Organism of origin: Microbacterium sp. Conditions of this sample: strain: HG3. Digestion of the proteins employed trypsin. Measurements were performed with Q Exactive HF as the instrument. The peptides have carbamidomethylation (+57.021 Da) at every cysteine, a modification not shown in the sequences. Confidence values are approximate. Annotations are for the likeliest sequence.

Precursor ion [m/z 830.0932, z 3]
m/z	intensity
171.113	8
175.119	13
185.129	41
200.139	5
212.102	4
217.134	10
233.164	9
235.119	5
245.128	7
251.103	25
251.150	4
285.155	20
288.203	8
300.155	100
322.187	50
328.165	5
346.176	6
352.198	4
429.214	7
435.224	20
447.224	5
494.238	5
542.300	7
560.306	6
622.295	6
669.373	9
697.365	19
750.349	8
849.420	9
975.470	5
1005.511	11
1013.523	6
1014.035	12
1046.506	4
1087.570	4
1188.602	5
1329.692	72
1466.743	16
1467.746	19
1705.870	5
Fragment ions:
- 175.12: y1 +R
- 322.19: y2 +F
- 494.24: y4 +GD
- 622.30: y5 +Q
- 750.35: y6 +Q
- 849.42: y7 +V
- 1005.51: y9 +GV
- 1329.69: y12 +PNL
- 1466.74: y13 +H
- 1013.52: y18²⁺
- 185.13: b2 +IA
- 300.16: b3 +D
- 171.11: internal LG
- 212.10: internal PN
- 217.13: internal PF-CO
- 235.12: internal HP
- 245.13: internal PF
- 251.15: internal LH
- 285.16: internal NLG
- 328.17: internal PFT-H2O
- 346.18: internal PFT
- 352.20: internal TLH
- 447.22: internal PFTT
- 560.31: internal PFTTL
- 697.37: internal PFTTLH
- 1467.75: y13 isotope
Assignment: IADYPFTTLHPNLGVVQQGDFR (prob. 99%)
Modified residues: none | Chemical formula: C114H170N30O33 | Calculated monoisotopic mass: 2487.2547 Da | Precursor mass error: +1.2 ppm | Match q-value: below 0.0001 | Observed mass: 2487.258 Da